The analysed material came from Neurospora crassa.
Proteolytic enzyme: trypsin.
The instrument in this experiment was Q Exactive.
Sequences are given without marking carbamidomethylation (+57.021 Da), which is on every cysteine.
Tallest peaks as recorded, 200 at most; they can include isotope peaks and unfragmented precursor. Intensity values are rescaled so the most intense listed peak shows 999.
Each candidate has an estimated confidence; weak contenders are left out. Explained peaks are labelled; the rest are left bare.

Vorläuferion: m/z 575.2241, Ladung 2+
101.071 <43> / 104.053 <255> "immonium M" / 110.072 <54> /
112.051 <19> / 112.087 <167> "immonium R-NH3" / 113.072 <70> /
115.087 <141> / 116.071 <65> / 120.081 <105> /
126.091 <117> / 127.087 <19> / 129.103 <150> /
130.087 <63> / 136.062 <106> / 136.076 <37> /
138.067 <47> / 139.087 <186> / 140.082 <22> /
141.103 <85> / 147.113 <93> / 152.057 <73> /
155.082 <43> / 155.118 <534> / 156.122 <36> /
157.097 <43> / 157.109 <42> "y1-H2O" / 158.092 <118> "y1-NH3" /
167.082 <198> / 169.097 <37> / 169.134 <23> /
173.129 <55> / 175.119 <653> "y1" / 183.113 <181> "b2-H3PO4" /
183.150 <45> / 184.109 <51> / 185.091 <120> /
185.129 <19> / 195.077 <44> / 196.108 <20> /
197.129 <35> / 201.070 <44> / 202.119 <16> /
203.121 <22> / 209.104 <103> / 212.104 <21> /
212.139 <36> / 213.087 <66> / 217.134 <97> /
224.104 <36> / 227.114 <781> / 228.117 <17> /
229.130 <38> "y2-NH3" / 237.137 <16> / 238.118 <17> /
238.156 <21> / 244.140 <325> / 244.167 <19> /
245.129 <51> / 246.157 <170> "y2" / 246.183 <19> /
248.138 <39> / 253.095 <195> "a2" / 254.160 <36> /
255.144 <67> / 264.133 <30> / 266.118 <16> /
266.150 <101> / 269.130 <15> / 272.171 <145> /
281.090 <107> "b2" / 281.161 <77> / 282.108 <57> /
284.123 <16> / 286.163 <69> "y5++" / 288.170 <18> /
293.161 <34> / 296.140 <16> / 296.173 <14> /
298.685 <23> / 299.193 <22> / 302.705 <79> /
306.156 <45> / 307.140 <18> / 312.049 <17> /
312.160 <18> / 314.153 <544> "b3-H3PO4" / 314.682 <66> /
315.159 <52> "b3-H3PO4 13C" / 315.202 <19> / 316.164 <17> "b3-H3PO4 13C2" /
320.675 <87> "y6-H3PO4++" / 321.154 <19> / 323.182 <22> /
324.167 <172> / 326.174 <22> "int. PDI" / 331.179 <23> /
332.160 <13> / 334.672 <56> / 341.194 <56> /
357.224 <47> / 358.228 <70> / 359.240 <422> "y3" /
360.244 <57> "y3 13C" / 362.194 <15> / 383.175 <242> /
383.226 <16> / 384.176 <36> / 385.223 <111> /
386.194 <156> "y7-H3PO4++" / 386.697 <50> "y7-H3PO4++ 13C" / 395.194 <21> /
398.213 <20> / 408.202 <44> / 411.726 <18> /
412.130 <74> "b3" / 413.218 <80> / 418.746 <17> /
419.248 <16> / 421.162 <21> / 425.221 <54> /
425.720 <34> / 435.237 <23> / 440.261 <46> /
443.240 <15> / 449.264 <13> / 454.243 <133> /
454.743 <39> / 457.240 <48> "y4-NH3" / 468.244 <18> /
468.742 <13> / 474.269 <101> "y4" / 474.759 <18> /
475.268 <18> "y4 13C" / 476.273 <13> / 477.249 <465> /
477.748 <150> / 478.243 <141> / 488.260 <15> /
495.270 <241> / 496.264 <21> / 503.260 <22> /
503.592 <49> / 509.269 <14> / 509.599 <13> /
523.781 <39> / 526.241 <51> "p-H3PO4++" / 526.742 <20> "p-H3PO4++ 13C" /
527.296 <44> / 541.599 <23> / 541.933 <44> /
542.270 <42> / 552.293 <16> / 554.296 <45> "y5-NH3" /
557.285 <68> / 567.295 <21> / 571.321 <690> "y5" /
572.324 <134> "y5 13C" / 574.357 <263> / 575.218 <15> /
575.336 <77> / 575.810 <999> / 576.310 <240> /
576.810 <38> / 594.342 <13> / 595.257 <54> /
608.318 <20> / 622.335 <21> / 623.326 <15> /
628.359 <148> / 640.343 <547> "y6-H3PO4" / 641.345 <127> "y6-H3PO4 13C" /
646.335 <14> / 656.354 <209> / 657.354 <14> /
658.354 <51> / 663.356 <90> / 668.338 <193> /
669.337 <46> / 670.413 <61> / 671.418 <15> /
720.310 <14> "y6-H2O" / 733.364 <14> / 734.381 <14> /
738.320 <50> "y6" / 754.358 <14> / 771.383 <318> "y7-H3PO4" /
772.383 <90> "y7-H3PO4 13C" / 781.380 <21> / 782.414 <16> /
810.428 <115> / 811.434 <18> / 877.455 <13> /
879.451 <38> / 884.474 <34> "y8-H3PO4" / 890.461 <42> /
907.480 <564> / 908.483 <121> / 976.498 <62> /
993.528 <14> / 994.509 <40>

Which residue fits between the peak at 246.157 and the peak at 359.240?
Observed difference: 113.083. Matching residue: leucine or isoleucine (L/I). Residue mass: 113.084.

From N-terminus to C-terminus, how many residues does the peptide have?
9 amino acid residues.

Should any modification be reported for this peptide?
Yep: phosphorylation on S1 and phosphorylation on S4.

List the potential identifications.
  S(ph)LMS(ph)PDIAR (0.99)

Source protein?
Mitochondrial ribosomal protein subunit S4 (NCU10311, A7UXE7), residues 440 to 448.

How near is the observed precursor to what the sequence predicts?
The calculated m/z is 575.2242, so the error is -0.2 ppm.

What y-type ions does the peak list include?
y1, y2, y3, y4, y5 and y6.